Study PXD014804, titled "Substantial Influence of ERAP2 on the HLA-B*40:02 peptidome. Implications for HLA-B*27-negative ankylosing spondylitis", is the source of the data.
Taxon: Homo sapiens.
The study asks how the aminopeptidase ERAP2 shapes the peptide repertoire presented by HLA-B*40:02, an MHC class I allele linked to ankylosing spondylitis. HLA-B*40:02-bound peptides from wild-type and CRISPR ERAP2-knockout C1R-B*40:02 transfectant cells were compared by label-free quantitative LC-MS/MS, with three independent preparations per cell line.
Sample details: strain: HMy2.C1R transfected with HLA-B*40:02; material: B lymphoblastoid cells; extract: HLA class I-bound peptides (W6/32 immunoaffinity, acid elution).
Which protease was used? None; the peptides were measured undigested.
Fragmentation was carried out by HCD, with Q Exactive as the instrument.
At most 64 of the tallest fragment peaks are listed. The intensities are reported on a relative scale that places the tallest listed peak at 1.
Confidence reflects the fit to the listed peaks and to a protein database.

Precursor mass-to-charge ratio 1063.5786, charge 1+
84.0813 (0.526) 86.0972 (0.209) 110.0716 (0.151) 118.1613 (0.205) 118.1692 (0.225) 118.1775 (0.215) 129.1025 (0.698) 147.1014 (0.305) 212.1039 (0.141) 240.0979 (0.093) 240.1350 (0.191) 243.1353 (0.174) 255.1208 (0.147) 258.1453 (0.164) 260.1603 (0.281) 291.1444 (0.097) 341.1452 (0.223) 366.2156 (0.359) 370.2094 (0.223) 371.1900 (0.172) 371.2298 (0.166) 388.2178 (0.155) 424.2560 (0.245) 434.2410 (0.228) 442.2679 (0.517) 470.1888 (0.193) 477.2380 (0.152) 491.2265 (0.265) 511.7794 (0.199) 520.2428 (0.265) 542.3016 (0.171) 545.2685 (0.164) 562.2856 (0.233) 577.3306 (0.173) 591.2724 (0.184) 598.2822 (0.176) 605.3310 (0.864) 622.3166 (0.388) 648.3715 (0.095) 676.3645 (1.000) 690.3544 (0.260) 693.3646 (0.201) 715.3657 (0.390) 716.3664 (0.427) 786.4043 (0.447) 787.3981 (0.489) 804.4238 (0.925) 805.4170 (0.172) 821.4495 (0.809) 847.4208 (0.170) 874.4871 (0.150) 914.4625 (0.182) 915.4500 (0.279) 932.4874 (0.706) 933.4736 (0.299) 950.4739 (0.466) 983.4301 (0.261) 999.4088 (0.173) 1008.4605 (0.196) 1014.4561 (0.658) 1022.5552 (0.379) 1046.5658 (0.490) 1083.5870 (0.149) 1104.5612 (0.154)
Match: IEKAYAQQL
Reliability: 99%
PTMs: none | Theoretical neutral mass: 1062.5710 Da | Error: +0.3 ppm | Share of listed intensity explained: 55% | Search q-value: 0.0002 | Residues whose order the peaks leave open: I1-E2
Annotation: 84.0813 -> imm(K-NH3), 86.0972 -> imm(L/I), 240.1350 -> int EK-H2O, 243.1353 -> b2, 258.1453 -> int EK, 260.1603 -> y2, 370.2094 -> y3-H2O, 371.2298 -> b3, 388.2178 -> y3, 424.2560 -> b4-H2O, 434.2410 -> int KAYA, 442.2679 -> b4, 491.2265 -> int YAQQ, 577.3306 -> a5, 605.3310 -> b5, 622.3166 -> y5, 648.3715 -> a6, 676.3645 -> b6, 693.3646 -> y6, 786.4043 -> b7-H2O, 787.3981 -> b7-NH3, 804.4238 -> b7, 821.4495 -> y7, 914.4625 -> b8-H2O, 915.4500 -> b8-NH3, 932.4874 -> b8, 933.4736 -> y8-NH3, 1046.5658 -> parent-NH3